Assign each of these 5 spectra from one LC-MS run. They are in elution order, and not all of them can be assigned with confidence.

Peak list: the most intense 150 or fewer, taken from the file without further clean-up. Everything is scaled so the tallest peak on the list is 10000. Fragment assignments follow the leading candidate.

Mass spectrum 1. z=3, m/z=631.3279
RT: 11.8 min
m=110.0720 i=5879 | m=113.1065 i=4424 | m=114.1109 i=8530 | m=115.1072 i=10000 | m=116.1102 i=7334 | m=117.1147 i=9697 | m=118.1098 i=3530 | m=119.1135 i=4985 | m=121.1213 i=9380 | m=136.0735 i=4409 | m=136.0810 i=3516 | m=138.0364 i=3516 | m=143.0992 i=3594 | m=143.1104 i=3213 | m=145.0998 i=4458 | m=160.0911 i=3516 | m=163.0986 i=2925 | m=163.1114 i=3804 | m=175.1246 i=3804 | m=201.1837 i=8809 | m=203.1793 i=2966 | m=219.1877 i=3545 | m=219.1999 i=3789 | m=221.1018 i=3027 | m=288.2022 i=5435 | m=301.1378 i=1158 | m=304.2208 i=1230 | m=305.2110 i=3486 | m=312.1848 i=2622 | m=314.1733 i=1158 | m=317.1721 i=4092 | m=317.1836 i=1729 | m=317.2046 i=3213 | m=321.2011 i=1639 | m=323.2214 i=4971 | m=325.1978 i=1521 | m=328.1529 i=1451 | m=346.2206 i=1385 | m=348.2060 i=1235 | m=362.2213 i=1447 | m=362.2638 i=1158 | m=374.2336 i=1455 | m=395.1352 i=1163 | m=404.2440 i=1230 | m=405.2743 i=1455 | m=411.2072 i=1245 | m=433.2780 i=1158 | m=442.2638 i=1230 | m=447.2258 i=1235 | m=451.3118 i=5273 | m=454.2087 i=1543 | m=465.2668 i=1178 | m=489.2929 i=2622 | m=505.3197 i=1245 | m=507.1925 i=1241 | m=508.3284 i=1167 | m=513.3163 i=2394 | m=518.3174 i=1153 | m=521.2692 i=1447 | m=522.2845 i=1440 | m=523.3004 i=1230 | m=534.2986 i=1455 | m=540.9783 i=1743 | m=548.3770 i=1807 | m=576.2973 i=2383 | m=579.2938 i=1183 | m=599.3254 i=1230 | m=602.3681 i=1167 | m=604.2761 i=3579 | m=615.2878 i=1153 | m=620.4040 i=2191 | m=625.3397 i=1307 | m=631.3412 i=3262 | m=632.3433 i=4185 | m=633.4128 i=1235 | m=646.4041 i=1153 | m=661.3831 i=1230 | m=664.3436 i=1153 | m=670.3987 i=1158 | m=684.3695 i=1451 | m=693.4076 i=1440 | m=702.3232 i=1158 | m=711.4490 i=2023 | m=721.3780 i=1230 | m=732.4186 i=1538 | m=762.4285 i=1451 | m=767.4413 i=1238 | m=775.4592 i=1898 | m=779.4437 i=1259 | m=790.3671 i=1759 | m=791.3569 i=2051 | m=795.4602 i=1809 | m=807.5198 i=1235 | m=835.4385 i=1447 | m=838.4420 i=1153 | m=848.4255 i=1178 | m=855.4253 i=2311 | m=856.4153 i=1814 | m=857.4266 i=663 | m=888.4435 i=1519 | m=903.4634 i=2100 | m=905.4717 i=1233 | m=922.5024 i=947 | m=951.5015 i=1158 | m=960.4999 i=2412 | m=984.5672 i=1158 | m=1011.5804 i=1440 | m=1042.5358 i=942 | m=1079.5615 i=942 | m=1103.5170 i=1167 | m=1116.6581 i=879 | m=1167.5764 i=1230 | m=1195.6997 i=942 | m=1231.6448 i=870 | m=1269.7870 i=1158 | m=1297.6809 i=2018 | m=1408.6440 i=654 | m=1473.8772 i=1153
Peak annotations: -
Matches: no reliable match

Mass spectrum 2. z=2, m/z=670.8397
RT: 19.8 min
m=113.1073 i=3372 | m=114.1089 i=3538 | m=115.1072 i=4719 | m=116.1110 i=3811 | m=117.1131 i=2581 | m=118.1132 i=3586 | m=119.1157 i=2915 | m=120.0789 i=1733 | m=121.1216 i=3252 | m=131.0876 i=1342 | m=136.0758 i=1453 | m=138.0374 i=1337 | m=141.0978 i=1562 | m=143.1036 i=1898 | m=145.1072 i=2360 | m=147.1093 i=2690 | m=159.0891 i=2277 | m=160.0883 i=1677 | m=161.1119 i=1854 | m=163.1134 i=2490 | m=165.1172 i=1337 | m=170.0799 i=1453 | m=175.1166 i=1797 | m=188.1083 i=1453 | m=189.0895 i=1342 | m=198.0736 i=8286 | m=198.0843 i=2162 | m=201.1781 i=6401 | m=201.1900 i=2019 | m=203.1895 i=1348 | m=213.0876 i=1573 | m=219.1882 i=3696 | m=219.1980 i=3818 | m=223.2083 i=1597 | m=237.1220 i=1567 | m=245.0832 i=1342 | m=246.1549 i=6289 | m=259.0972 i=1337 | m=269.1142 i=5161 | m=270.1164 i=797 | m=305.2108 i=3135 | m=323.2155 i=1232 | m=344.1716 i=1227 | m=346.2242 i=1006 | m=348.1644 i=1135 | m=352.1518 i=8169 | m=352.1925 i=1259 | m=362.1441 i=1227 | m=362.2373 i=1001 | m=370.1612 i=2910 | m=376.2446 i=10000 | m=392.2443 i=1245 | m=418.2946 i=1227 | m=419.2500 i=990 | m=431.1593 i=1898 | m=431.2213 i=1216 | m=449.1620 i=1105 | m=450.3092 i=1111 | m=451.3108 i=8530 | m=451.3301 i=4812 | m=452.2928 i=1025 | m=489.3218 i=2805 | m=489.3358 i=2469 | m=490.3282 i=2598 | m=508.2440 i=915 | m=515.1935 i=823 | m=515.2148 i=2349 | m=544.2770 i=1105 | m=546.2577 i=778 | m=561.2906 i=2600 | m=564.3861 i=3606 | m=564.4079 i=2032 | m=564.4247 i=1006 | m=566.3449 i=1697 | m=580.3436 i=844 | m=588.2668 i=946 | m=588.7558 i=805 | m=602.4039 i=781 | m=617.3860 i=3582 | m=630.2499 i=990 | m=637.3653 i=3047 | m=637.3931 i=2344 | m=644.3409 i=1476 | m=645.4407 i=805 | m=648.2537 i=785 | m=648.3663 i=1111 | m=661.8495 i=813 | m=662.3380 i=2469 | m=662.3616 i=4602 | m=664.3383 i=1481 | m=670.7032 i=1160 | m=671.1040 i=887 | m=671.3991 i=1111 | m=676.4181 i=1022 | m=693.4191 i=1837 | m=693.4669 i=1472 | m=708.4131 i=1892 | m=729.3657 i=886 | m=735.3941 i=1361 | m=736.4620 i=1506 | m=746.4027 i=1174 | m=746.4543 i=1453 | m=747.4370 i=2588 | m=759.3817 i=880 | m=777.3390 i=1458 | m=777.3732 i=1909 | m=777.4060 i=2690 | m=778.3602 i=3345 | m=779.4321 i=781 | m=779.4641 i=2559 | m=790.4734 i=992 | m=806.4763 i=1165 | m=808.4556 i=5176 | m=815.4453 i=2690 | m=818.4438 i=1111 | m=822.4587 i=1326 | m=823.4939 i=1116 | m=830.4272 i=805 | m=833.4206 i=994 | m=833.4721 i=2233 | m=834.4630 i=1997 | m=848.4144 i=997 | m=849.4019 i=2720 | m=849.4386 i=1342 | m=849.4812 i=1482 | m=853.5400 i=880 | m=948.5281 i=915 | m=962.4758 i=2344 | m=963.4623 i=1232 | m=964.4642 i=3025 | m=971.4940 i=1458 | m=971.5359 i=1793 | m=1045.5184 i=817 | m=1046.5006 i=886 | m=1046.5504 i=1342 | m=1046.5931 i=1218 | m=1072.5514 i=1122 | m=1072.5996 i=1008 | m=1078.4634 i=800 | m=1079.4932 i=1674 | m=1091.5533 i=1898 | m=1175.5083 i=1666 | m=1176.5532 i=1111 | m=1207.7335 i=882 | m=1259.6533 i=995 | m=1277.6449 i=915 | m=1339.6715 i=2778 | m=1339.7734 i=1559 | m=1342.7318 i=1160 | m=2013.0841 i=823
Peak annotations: -
Matches: no peptide assigned

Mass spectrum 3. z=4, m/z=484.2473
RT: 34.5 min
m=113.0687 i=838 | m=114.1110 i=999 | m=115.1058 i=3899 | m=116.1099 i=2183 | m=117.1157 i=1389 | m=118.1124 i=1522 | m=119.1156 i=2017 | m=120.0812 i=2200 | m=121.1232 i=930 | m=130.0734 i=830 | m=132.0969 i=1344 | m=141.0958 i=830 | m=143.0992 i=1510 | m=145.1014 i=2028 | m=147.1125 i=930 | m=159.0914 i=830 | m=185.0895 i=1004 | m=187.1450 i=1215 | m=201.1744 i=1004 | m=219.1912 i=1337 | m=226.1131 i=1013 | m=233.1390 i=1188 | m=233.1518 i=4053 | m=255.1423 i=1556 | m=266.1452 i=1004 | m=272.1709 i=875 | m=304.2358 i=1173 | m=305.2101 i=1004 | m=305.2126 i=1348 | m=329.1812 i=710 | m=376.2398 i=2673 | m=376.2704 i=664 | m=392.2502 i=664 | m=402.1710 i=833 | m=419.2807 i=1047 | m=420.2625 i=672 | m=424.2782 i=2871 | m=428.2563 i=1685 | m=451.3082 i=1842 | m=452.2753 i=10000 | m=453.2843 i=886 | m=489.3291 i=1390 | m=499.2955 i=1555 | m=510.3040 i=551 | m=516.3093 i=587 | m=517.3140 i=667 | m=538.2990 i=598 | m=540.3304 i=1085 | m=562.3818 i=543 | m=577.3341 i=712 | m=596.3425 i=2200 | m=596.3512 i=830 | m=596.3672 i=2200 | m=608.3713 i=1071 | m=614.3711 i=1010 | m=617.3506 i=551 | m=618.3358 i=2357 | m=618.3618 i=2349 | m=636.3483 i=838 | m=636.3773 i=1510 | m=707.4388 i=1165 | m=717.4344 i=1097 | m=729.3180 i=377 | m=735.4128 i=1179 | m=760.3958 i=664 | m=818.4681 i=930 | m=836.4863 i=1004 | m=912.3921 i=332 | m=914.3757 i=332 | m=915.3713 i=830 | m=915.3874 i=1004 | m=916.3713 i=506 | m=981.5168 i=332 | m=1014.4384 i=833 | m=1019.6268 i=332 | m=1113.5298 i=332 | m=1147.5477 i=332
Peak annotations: -
Matches: no confident match

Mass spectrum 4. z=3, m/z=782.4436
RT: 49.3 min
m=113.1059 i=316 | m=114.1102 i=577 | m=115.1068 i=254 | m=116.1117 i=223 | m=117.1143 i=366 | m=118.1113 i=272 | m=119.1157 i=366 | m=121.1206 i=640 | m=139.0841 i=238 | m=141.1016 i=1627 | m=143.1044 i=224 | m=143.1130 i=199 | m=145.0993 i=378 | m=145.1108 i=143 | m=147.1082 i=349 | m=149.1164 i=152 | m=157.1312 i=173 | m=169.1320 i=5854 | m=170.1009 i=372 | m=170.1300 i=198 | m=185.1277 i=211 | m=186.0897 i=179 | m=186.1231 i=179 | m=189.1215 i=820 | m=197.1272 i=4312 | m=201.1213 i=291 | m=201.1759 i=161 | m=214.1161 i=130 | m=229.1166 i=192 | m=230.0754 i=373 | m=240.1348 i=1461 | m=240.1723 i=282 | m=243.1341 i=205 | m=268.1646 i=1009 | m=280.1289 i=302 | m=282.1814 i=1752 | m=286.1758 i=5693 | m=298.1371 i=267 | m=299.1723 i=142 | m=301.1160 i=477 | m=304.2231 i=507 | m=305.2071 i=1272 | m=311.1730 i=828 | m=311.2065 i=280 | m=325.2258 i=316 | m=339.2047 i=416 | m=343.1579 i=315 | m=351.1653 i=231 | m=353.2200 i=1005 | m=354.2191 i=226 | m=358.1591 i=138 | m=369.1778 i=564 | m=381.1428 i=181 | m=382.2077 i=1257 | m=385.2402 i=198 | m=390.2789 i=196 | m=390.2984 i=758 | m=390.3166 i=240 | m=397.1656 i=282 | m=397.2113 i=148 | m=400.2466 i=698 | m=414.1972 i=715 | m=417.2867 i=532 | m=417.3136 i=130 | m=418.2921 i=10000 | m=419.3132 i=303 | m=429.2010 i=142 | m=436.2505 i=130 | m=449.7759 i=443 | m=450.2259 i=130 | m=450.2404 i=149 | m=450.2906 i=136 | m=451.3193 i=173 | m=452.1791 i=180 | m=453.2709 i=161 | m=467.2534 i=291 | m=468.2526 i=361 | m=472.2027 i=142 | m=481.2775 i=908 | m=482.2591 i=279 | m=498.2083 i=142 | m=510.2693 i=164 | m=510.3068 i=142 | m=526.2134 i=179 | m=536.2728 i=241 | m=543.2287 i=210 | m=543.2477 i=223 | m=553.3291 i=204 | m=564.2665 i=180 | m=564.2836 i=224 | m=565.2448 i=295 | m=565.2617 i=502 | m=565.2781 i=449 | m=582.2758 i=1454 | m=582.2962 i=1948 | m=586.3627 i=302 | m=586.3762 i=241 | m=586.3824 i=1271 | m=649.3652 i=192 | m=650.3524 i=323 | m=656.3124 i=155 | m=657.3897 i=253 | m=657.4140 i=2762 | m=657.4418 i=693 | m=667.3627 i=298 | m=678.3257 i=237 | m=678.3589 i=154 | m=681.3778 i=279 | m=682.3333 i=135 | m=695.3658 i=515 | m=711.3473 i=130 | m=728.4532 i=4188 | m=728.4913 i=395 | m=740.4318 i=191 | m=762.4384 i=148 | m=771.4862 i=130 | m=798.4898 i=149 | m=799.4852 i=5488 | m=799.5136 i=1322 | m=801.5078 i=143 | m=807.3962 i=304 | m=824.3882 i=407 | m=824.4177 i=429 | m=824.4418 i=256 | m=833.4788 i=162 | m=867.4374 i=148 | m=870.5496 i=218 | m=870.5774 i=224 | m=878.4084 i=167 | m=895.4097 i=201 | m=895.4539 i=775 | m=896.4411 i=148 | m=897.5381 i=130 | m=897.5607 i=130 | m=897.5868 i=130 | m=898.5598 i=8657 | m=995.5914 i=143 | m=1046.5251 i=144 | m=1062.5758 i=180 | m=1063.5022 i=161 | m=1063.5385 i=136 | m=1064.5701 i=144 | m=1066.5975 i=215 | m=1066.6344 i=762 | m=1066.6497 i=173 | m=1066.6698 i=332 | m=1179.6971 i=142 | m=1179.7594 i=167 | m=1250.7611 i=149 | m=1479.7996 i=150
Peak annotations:
  189.1215 y_2 +VA
  286.1758 y_3 +P
  385.2402 y_4 +V
  553.3291 y_6 +PA
  418.2921 b_1 +[iTRAQ8plex]-I
  586.3824 b_3 +PA
  657.4140 b_4 +A
  728.4532 b_5 +A
  799.4852 b_6 +A
  898.5598 b_7 +V
  1066.6497 b_9 +PA
  1250.7611 b_11 +LA
  268.1646 y_3-H2O
  390.2984 a_1
  157.1312 int. AL-CO
  169.1320 int. VP-CO
  185.1277 int. AL
  197.1272 int. VP
  201.1213 int. DI-CO
  214.1161 int. AAA
  229.1166 int. DI
  230.0754 int. ND
  280.1289 int. EAP-H2O
  298.1371 int. EAP
  343.1579 int. NDI
  358.1591 int. DIE
  382.2077 int. PAAAA
  414.1972 int. LAND
  467.2534 int. PALAN
  472.2027 int. NDIE
  305.2071 tag ion
  113.1059 tag reporter
  114.1102 tag reporter
  115.1068 tag reporter
  116.1117 tag reporter
  117.1143 tag reporter
  118.1113 tag reporter
  119.1157 tag reporter
  121.1206 tag reporter
Matches:
1. [iTRAQ8plex]-IPAAAAVPALANDIEAPAVPVA (prob. 99%)

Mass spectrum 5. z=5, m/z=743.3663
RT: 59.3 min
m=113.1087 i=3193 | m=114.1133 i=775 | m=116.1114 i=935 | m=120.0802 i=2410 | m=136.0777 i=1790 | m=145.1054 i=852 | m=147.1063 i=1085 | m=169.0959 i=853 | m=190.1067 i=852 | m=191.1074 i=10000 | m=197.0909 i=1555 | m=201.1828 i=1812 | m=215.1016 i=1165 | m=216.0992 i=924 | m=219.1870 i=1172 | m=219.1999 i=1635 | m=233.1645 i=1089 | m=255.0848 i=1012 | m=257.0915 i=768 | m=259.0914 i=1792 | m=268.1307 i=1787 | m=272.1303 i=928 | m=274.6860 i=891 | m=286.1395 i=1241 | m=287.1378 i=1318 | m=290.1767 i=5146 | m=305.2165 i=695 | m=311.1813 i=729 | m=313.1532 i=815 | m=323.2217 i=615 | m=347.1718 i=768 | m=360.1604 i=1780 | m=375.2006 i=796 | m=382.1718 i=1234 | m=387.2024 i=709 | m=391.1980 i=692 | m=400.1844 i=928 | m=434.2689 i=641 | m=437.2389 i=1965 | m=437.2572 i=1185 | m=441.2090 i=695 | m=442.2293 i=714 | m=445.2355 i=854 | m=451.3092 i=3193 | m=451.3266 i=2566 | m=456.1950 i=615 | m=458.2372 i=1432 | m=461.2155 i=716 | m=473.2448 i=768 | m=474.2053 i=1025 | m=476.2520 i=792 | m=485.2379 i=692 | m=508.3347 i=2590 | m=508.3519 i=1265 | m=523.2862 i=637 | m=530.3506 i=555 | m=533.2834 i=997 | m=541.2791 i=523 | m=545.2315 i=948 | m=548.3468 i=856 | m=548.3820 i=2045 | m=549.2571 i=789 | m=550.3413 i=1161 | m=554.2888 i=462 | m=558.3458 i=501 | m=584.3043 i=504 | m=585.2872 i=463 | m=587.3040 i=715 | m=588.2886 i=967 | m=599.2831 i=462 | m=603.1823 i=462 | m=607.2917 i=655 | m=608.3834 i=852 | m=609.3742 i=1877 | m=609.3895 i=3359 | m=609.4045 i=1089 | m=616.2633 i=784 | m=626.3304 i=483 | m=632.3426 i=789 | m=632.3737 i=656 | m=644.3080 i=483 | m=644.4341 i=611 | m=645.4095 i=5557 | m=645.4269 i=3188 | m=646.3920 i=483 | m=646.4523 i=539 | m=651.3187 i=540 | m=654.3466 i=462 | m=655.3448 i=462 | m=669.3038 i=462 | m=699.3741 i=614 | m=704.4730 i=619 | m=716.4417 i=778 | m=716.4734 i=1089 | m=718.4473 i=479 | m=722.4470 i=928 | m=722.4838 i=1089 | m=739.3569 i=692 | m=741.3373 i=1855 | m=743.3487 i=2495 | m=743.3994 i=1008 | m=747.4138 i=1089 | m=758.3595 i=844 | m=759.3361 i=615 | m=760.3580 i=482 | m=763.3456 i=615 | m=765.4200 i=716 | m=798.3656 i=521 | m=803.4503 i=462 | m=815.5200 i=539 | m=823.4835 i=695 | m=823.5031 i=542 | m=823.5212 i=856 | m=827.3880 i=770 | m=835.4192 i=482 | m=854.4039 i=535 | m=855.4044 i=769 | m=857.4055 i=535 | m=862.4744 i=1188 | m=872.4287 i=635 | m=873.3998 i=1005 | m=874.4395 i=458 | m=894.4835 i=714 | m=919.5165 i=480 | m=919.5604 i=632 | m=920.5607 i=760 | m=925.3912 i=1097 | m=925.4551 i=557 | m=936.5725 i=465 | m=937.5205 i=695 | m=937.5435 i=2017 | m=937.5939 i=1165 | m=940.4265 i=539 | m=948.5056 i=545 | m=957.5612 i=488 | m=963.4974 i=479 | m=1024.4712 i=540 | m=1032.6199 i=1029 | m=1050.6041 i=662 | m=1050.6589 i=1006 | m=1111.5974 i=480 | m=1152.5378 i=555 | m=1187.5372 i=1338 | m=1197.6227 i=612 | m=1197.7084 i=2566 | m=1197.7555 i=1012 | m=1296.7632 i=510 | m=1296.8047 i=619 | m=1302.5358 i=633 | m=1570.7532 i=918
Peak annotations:
  451.3266 y_1 +K[iTRAQ8plex]
  548.3820 y_2 +P
  274.6860 y_2++
  645.4269 y_3 +P
  323.2217 y_3++
  716.4734 y_4 +A
  815.5200 y_5 +V
  215.1016 b_2 +[Acetyl]-AT
  286.1395 b_3 +A
  400.1844 b_4 +N
  644.3080 b_6 +PF
  759.3361 b_7 +D
  872.4287 b_8 +L
  197.0909 b_2-H2O
  268.1307 b_3-H2O
  382.1718 b_4-H2O
  741.3373 b_7-H2O
  854.4039 b_8-H2O
  855.4044 b_8-NH3
  305.2165 tag ion
  113.1087 tag reporter
  114.1133 tag reporter
  116.1114 tag reporter
Matches:
1. [Acetyl]-ATANPFDLLGDDAEDPSQQLAAAEAMAAAVAPPK[iTRAQ8plex] (prob. 60%)

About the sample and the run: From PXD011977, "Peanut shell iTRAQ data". Sample origin: Arachis hypogaea. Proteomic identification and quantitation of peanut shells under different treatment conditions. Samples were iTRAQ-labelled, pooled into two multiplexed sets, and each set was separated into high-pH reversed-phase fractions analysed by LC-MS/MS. The sample: run type: fraction series; material: shell; extract: high-pH reversed-phase peptide fraction; itraq channels: mixed treatment conditions. Digest: trypsin. Instrument for these spectra: TripleTOF 5600.